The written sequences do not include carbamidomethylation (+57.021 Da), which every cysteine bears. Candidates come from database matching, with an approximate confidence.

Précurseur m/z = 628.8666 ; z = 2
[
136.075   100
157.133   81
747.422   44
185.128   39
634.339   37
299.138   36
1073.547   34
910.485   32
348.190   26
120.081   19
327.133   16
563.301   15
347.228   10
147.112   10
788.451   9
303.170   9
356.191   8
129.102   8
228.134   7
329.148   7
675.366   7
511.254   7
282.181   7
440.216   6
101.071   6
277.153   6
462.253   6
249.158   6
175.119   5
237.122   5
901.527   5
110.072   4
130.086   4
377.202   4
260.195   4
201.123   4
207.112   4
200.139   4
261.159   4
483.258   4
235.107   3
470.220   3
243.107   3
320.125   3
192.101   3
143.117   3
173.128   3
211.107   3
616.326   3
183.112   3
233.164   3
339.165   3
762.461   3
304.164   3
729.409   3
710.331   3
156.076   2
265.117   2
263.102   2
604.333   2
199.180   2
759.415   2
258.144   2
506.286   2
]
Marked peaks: 147.112 is y1+, 377.202 is y3+, 604.333 is y5+, 675.366 is y6+, 788.451 is y7+, 901.527 is y8+, 228.134 is b2+, 356.191 is b3+, 129.102 is y1-H2O+, 130.086 is y1-NH3+, 258.144 is y2-H2O+, 211.107 is b2-NH3+, 339.165 is b3-NH3+, 200.139 is a2+, 101.071 is Imm-Q
Peptide: LNQLLANITEK
Posterior probability: 90%
Also possible: none found
Chemical formula: C55H97N15O18 | Calculated monoisotopic mass: 1255.7136 Da | Mass error: +4.0 ppm | Explained intensity: 12% | Bonds covered: 7 of 10 | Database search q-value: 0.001 | Stretches of unproven order: L1-N2, N7-I8, T9-E10
Another precursor seems to contribute: AIYYLATDSLK (2+, m/z 629.34): 185.128 is b2+, 260.195 is y2+, 347.228 is y3+, 348.190 is b3+, 462.253 is y4+, 511.254 is b4+, 563.301 is y5+, 634.339 is y6+, 747.422 is y7+, 910.485 is y8+, 1073.547 is y9+

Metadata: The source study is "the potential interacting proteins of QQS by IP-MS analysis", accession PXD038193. The sample was obtained from Arabidopsis thaliana. The sample: material: anthers; time: flower stage 12-15; genotype: QQS overexpression (35S:QQS-GFP); extract: anti-GFP immunoprecipitation. Protein cleavage by trypsin. Acquisition details: instrument LTQ, fragmentation HCD.